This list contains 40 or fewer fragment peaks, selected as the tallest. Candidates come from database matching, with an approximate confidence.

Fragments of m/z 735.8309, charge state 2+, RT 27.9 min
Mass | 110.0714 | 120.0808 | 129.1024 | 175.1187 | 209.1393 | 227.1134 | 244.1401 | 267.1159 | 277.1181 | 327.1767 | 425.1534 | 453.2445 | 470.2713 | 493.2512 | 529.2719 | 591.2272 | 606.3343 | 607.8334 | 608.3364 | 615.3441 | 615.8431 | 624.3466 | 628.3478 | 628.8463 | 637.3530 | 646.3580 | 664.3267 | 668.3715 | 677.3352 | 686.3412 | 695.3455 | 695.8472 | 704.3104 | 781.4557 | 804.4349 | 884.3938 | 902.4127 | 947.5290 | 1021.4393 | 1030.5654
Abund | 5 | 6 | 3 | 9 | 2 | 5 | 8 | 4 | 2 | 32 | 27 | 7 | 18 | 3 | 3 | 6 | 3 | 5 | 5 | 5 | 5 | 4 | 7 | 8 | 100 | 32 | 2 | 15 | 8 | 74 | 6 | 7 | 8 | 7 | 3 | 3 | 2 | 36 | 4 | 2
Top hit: SRT[Phospho]PS[Phospho]LPTPPTR as its M+1 isotope [95%]
Modifications: phosphorylation on T3 and phosphorylation on S5
Monoisotopic mass: 1468.6477 Da
Intensity explained: 52%
Protein match: Microtubule-associated protein tau (MAPT, P10636)
Location: 527-538
Organism: Homo sapiens
Observed mass: 1469.647 Da (M+1 peak)
Residues the ladder does not order: S1-R2, P4-S5, P7-T8, P9-T11
What each peak is: 175.1187 y1; 227.1134 b2-NH3; 244.1401 b2; 327.1767 b3-H3PO4; 425.1534 b3; 453.2445 y4-NH3; 470.2713 y4; 591.2272 b5-H3PO4; 668.3715 y6; 686.3412 parent-H3PO4++; 704.3104 b6-H3PO4; 781.4557 y7; 902.4127 b8-H3PO4; 947.5290 y9-H3PO4

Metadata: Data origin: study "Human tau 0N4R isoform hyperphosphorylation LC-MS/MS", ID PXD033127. The sample was obtained from Homo sapiens. Experimental condition: material: recombinant tau 0N4R protein; genotype: wild type tau; treatment: PKA then SAPK4 phosphorylation. The protease used was trypsin. Spectra from Q Exactive.